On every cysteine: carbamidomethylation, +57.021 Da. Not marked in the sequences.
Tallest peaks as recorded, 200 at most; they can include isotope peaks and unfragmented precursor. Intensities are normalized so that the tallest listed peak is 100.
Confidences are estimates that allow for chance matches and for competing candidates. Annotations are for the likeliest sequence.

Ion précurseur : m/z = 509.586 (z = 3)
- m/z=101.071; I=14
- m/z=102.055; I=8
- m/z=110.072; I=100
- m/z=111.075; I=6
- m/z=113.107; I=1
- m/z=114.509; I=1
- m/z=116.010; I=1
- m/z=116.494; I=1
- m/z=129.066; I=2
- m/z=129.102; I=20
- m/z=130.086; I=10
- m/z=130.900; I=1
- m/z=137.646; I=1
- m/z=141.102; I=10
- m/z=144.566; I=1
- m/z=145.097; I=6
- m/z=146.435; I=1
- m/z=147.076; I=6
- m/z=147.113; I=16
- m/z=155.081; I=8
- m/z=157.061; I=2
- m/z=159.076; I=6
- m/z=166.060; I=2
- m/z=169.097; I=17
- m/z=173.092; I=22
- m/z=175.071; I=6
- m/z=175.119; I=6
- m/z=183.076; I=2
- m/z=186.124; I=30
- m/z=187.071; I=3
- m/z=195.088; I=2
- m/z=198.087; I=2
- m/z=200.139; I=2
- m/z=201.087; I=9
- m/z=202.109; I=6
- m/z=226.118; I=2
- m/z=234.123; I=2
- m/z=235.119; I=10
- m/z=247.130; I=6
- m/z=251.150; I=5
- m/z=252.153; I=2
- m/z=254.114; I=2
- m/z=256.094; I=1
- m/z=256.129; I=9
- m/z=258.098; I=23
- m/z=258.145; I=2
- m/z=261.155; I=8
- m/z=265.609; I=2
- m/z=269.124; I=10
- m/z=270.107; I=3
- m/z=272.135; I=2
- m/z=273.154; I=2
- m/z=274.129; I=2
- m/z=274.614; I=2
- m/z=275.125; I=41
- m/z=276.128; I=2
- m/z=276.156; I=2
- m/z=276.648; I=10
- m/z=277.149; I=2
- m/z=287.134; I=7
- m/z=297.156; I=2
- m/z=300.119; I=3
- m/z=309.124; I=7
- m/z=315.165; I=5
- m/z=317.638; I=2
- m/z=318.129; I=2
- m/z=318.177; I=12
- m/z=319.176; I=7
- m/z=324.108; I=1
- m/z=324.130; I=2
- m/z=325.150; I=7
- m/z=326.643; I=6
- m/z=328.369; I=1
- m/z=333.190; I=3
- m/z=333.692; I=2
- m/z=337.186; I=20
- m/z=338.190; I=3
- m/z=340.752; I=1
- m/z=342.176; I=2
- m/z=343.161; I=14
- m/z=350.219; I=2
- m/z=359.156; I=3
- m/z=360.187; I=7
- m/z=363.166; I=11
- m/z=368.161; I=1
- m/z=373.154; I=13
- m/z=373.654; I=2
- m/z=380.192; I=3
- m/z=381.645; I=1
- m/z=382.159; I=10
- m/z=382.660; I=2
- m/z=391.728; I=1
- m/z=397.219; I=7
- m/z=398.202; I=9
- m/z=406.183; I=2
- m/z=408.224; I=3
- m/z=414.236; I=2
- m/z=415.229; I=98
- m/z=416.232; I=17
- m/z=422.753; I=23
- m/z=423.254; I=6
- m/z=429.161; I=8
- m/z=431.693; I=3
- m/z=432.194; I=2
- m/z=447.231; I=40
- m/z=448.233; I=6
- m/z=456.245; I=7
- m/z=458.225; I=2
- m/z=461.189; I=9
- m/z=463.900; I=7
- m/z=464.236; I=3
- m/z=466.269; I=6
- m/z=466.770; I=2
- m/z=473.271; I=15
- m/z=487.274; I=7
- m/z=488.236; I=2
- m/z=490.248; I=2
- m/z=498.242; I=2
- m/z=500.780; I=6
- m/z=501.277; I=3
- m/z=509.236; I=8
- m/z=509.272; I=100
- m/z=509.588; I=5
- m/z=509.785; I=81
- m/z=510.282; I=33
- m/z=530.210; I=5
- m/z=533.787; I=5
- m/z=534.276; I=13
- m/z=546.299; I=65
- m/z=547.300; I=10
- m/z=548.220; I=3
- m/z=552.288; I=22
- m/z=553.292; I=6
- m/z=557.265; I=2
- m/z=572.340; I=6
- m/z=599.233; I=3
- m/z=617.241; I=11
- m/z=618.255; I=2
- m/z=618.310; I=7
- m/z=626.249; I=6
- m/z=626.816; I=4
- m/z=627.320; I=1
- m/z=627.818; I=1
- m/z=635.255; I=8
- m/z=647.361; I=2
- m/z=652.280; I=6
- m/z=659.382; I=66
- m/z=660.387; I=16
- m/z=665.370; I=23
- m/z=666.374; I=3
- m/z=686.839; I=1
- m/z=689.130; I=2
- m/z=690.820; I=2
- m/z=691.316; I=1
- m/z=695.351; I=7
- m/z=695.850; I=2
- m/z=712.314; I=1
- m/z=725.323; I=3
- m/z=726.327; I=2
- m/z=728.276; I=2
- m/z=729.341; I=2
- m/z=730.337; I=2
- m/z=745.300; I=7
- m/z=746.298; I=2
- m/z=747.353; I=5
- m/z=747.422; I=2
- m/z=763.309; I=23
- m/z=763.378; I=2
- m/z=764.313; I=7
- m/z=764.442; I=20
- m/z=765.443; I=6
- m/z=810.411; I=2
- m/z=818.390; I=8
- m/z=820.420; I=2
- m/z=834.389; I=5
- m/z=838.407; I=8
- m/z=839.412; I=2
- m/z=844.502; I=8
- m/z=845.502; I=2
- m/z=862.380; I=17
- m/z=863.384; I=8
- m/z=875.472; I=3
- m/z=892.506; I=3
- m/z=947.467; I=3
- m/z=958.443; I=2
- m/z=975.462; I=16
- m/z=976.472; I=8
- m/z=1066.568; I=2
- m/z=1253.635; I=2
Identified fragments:
147.113,y1+
261.155,y2+
318.177,y3+
415.229,y4+
552.288,y5+
276.648,y5++
665.370,y6+
333.190,y6++
764.442,y7+
892.506,y8+
1066.568,y10+
533.787,y10++
626.816,y12++
695.351,y13++
463.900,y13+++
275.125,b2+
461.189,b4+
548.220,b5+
274.614,b5++
635.255,b6+
318.129,b6++
763.309,b7+
382.159,b7++
862.380,b8+
431.693,b8++
975.462,b9+
488.236,b9++
690.820,b13++
129.102,y1-H2O+
130.086,y1-NH3+
397.219,y4-H2O+
398.202,y4-NH3+
747.422,y7-NH3+
875.472,y8-NH3+
618.310,y12-NH3++
686.839,y13-NH3++
530.210,b5-H2O+
265.609,b5-H2O++
617.241,b6-H2O+
309.124,b6-H2O++
745.300,b7-H2O+
373.154,b7-H2O++
958.443,b9-NH3+
247.130,a2+
834.389,a8+
947.467,a9+
509.588,p+++
147.076,internal SS-CO
155.081,internal PG
157.061,internal SS-H2O
159.076,internal GE-CO
175.071,internal SS
187.071,internal GE
195.088,internal HG
235.119,internal HP
251.150,internal LH
269.124,internal PGN
297.156,internal SQV-H2O
315.165,internal SQV
324.130,internal HGE
350.219,internal VLH
406.183,internal HPGN
101.071,immonium Q
102.055,immonium E
110.072,immonium H
111.075,immonium H M+1
252.153,internal LH M+1
276.128,b2+ M+1
277.149,y5++ M+1
333.692,y6++ M+1
373.654,b7-H2O++ M+1
382.660,b7++ M+1
416.232,y4+ M+1
432.194,b8++ M+1
464.236,y13+++ M+1
553.292,y5+ M+1
627.320,y12++ M+1
627.818,y12++ M+2
666.374,y6+ M+1
691.316,b13++ M+1
695.850,y13++ M+1
746.298,b7-H2O+ M+1
764.313,b7+ M+1
765.443,y7+ M+1
863.384,b8+ M+1
976.472,b9+ M+1
Rank 1: HHGESSQVLHPGNK
Estimated probability: 99%
Chemical formula: C64H99N23O21; Monoisotopic mass: 1525.7386 Da; Cleavages seen: 12 of 13; Protein match: Alpha-1B-glycoprotein (A1BG, P04217); Residues: 214-227; Species: Homo sapiens

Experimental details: Sample from Homo sapiens. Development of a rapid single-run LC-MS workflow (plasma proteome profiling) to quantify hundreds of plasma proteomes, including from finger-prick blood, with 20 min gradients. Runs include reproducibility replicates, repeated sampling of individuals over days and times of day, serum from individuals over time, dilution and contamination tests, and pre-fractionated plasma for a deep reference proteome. Sample details: extract: depleted plasma, basic reversed-phase peptide fraction; fraction: 5. Peptide fragmentation: HCD.